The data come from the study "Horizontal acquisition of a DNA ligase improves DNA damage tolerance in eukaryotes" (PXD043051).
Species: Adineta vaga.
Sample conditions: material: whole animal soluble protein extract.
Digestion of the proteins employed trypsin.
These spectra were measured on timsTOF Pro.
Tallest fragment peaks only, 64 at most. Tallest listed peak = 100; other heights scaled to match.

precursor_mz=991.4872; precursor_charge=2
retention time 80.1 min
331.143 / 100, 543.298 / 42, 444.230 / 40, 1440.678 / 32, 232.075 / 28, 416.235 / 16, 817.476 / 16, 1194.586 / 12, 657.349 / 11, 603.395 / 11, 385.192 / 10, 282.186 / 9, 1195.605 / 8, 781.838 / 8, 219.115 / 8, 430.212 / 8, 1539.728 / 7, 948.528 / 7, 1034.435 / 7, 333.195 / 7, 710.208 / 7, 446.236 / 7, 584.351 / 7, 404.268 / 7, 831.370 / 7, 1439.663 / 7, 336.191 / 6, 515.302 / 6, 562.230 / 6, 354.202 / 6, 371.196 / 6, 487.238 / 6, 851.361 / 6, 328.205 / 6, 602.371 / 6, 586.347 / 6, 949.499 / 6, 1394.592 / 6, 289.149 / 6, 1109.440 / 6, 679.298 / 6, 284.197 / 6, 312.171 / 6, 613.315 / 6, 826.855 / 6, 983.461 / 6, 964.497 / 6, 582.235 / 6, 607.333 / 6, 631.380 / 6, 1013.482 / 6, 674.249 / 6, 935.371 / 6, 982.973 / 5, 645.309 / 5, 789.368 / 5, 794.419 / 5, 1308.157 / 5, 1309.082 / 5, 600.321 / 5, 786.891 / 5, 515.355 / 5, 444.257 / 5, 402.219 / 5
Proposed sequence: C[+57.0215]AVIVGGMDMMSQSIALAK - 0.99
Mods: carbamidomethylation on C1 | Molecular formula: C82H144N22O26S4 | Intensity explained: 49% | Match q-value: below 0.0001 | Order taken from the database: C1-A2, D9-M10, S12-S14, I15-K19
Fragment annotation:
515.355	y5
817.476	y8
948.528	y9
1194.586	y11
1439.663	y14
232.075	b2
331.143	b3
444.230	b4
543.298	b5
600.321	b6
657.349	b7
1034.435	b10
416.235	a4
515.302	a5
982.973	p-NH3++
284.197	internal AVI